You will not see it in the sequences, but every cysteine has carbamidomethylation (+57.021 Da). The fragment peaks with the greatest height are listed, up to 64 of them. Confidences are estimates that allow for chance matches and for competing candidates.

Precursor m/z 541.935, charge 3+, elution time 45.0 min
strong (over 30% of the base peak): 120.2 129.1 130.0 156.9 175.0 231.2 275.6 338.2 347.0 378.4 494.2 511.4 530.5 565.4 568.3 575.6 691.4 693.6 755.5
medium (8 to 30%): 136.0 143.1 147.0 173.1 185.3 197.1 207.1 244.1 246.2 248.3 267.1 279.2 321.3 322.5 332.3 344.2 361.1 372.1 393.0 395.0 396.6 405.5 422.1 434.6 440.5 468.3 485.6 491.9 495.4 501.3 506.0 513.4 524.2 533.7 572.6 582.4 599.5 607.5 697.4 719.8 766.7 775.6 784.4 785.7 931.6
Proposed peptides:
1) RQGPEESFQAFTAR (confidence 0.99)
Modifications: none
Monoisotopic mass: 1622.7801 Da
Bond coverage: 10 of 13
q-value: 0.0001
Observed mass: 1622.783 Da
Order taken from the database: R1-Q2, G3-E5
Ions assigned: immonium F (120.2); a1 (129.1); b2++ (143.1); y1 (175.0); y2 (246.2); y3 (347.0); b7++ (393.0); y4 (494.2); b9++ (530.5); y5 (565.4); b5 (568.3); y6 (693.6); b6 (697.4); b7 (784.4)

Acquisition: The origin of the sample is Methylorubrum extorquens PA1. Conditions of this sample: strain: PA1; material: bacterial cells. Protein cleavage by trypsin. Data were collected with HCD fragmentation on Orbitrap Fusion. Fragment masses are of low resolution, good to about 0.5 m/z.